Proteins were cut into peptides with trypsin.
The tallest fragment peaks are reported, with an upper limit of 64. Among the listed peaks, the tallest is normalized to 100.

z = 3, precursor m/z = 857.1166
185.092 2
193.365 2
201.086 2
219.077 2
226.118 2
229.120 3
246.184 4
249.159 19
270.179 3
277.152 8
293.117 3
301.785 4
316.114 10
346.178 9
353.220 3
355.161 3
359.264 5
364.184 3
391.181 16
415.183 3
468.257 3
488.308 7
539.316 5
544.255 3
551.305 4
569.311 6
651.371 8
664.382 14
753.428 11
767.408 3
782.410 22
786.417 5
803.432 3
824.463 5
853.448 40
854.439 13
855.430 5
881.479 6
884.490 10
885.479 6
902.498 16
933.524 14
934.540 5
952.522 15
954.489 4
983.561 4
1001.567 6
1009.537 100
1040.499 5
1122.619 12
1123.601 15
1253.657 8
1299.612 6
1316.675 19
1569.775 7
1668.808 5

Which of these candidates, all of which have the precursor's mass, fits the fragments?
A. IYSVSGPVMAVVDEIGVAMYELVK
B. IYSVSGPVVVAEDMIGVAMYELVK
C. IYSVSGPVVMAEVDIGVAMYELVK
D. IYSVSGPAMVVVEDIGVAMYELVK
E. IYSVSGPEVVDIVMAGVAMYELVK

Choice B, IYSVSGPVVVAEDMIGVAMYELVK. The counts of b and y ions that match are 12 for A, 16 for B, 13 for C, 11 for D and 10 for E.

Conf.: 99%
Peaks accounted for: 201.086 int(AE) | 246.184 y2 | 249.159 a2 | 270.179 int(VVA) | 277.152 b2 | 316.114 int(AED) | 346.178 b3-H2O | 353.220 int(GPVV) | 359.264 y3 | 364.184 b3 | 415.183 int(VAED) | 468.257 y8-NH3++ | 488.308 y4 | 651.371 y5 | 782.410 y6 | 803.432 b8 | 853.448 y7 | 884.490 b9-H2O | 902.498 b9 | 952.522 y8 | 983.561 b10-H2O | 1001.567 b10 | 1009.537 y9 | 1122.619 y10 | 1253.657 y11 | 1316.675 b13